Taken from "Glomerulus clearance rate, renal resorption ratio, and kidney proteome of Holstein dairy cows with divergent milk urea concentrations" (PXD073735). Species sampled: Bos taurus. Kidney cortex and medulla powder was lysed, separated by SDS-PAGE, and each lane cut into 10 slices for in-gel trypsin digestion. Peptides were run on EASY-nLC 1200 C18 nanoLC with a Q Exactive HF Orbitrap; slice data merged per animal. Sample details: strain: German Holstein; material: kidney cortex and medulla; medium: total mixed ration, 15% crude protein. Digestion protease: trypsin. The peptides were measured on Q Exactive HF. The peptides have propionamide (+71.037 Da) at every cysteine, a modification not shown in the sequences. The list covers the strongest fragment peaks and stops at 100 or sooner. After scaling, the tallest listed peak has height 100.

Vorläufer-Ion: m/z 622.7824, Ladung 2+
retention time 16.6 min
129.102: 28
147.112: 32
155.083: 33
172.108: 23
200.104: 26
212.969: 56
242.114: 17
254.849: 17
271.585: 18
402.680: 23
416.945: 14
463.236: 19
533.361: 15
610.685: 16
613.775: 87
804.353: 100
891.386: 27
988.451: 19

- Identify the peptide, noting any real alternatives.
  QAGPSPEDCAAK (99%)

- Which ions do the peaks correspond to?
  y1-18 = 129.10; y1 = 147.11; GP internal = 155.08; a2 = 172.11; b2 = 200.10; GPS internal = 242.11; y7^2+ = 402.68; y4 = 463.24; parent-18^2+ = 613.78; y7 = 804.35; y8 = 891.39

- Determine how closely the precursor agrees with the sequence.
  Expected m/z 622.7824; deviation 0.0 ppm.

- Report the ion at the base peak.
  Peak at m/z 804.353, assigned y7: the last 7 residues (PEDCAAK), charge 1+.

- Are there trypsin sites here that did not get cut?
  Zero missed sites.

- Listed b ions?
  b2.